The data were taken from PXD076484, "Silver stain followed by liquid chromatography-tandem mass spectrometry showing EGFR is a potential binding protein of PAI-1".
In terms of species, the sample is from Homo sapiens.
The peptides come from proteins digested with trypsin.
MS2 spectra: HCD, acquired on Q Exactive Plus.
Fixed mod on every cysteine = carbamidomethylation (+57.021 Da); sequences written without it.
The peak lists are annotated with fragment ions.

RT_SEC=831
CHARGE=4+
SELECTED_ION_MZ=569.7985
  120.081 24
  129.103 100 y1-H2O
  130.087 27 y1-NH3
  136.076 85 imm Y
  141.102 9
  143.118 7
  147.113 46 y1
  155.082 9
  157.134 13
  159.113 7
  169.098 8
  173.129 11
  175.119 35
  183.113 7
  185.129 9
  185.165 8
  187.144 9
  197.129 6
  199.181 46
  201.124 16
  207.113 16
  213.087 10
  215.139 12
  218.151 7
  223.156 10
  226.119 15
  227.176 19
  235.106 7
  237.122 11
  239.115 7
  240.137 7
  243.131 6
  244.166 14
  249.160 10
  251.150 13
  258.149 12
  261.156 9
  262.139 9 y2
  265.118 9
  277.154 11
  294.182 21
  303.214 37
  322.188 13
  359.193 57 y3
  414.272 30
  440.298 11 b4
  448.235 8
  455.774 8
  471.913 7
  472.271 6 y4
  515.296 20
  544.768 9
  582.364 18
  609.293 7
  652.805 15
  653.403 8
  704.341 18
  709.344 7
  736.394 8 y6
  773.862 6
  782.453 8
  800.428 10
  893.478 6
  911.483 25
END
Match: RAIVHDNKDGTYAVTYIPDK (confidence 0.90)
Formula: C101H158N28O32
Backbone bonds with an ion: 6 of 19
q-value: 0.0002
Source protein: Filamin-B (FLNB, O75369)
Organism: Homo sapiens
Neutral mass: 2275.165 Da
Residues whose order the peaks leave open: R1-V4, H5-V14, T15-Y16